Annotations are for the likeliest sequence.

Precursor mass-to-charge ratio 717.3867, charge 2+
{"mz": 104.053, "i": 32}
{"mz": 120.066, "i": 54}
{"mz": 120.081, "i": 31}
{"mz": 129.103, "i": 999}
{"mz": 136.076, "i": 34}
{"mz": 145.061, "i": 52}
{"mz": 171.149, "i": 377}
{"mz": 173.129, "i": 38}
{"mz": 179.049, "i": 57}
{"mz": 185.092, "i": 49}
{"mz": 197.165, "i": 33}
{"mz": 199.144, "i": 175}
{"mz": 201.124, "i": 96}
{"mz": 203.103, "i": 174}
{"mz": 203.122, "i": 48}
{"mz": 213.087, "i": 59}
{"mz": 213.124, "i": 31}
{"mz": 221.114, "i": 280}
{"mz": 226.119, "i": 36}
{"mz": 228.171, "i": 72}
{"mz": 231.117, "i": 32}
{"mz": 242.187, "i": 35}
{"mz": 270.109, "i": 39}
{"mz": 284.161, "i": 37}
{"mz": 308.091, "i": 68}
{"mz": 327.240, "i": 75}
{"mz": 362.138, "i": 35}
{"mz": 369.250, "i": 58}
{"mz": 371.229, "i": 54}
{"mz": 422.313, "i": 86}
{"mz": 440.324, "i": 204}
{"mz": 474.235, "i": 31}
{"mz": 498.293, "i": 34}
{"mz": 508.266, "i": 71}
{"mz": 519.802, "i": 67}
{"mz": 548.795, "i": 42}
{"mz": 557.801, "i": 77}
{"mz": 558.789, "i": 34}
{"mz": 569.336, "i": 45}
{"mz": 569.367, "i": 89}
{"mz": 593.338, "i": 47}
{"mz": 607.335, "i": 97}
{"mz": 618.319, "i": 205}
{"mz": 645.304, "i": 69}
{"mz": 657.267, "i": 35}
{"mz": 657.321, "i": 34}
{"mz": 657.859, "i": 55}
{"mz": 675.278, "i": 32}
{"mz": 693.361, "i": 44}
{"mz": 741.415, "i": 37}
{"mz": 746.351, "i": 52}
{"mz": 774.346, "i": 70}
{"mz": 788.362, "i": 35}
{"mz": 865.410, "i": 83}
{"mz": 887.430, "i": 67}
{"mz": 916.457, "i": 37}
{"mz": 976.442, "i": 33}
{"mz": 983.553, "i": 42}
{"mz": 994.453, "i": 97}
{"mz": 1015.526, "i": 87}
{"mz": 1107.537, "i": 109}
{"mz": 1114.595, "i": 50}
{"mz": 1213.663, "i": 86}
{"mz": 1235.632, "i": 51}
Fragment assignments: y1 +T = 120.066, y2 +T = 221.114, y6 = 693.361, y8 +GD = 865.410, y9 +E = 994.453, y10 +L = 1107.537, y11 +K = 1235.632, y11²⁺ = 618.319, b2 +VV = 199.144, b3 +K = 327.240, b4 +L = 440.324, b5 +E = 569.367, b7 +GD = 741.415, b9 +NK = 983.553, b10 +M = 1114.595, b10²⁺ = 557.801, b11 +V = 1213.663, b11²⁺ = 607.335, b12²⁺ +T = 657.859, y2-H2O = 203.103, y9-H2O = 976.442, b4-H2O = 422.313, b10-H2O²⁺ = 548.795, a2 = 171.149, internal-VT-CO = 173.129, internal-VT = 201.124, internal-MV-CO = 203.122, internal-VK = 228.171, internal-MV = 231.117, internal-KL = 242.187, internal-KLE = 371.229, immonium M = 104.053
Peptide call: VVKLEGDNKMVTT
P(correct): 99%
Also possible: nothing close
Calculated monoisotopic mass: 1432.7596 Da
Precursor error: -0.5 ppm
Intensity explained: 55%
Bonds covered: 9 of 12
Protein's organism: Mus musculus
Neutral mass: 1432.759 Da

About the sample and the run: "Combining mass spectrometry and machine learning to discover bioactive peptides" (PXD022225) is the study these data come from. Species of origin: Mus musculus. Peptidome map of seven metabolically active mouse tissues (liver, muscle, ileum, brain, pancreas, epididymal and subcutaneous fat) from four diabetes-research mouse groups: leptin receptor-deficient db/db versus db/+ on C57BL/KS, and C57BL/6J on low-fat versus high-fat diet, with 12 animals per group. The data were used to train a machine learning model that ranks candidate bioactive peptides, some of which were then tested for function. Note that the peptides were measured with no protease digestion. Precursors were fragmented using HCD.